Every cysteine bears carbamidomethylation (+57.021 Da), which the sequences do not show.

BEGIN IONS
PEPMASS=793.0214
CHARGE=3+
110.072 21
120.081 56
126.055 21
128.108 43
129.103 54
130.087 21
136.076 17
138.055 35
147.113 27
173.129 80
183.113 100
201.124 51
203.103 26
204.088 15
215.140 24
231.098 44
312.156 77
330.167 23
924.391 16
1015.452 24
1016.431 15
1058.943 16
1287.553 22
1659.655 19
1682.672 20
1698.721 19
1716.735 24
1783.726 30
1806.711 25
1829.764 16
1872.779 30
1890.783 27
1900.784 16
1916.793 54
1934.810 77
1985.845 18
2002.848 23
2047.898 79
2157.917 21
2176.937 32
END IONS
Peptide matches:
#1 VTELSMSLNDSNNTSQTLQEK + a calcium ion in place of two protons (+37.947 Da) (site open), tentative, 40%
#2 anything else, tentative, 60%
Observed mass: 2376.042 Da
Peak assignments: 183.11 b2-H2O | 173.13 a2 | 2047.90 y18 | 1934.81 y17 | 312.16 b3-H2O | 129.10 y1-H2O | 1916.79 y17-H2O | 201.12 b2 | 231.10 int(TE) | 2176.94 y19 | 147.11 y1 | 203.10 int(TE-CO) | 1716.74 y15 | 1015.45 y18-H2O²⁺ | 215.14 int(TL) | 330.17 b3 | 130.09 y1-NH3 | 1698.72 y15-H2O | 1829.76 y16-H2O | 924.39 y16²⁺

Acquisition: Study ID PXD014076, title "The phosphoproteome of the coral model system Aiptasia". The origin of the sample is Exaiptasia diaphana. Recorded for this sample: material: whole anemones; extract: TiO2 phosphopeptide enrichment after high pH fractionation. enzyme=trypsin. The software merged each recognised isotope cluster into one peak at charge 1.